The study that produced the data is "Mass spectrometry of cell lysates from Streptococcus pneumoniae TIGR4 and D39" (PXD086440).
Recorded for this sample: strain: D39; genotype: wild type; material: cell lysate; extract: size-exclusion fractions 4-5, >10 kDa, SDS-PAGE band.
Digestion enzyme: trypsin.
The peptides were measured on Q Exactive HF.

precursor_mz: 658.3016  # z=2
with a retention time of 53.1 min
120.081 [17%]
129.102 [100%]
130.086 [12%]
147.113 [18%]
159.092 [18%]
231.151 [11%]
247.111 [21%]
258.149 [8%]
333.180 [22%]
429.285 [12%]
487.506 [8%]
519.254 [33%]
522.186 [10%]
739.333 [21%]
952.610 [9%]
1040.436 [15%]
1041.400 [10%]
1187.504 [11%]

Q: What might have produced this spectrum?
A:
* KFGEDGYWGEK - 0.99

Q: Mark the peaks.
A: y1-H2O at 129.102; y4 at 519.254; y3 at 333.180; y6 at 739.333; imm W at 159.092; y1 at 147.113; imm F at 120.081; b9 at 1040.436; y1-NH3 at 130.086; y10 at 1187.504; y2-H2O at 258.149